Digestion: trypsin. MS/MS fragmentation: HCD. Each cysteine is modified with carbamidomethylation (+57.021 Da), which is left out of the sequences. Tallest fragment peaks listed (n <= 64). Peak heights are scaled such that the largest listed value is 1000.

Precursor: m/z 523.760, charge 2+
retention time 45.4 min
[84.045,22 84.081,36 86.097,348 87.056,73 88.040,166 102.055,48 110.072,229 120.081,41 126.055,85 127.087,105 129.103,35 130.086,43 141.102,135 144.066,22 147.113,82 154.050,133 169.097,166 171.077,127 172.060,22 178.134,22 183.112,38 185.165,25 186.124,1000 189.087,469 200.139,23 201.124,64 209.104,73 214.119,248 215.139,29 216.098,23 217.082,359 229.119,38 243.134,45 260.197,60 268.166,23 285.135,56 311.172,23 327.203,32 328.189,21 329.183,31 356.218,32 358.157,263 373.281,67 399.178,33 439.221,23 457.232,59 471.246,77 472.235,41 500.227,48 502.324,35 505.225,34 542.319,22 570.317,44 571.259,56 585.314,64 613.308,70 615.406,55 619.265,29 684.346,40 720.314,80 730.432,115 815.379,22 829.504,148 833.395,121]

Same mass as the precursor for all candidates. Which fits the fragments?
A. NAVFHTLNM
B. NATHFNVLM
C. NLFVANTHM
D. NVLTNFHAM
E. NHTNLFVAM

(D)
Tally of matched b and y ions: 0 for A, 1 for B, 0 for C, 7 for D and 0 for E.

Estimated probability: 98%
Ion assignments: 358.157 is y3+ | 505.225 is y4+ | 619.265 is y5+ | 720.314 is y6+ | 833.395 is y7+ | 214.119 is b2+ | 327.203 is b3+ | 815.379 is y7-H2O+ | 87.056 is a1+ | 186.124 is a2+ | 209.104 is internal-HA | 215.139 is internal-LT | 216.098 is internal-TN | 285.135 is internal-FH | 311.172 is internal-LTN-H2O | 329.183 is internal-LTN | 399.178 is internal-NFH | 500.227 is internal-TNFH | 86.097 is imm. L/I | 110.072 is imm. H | 120.081 is imm. F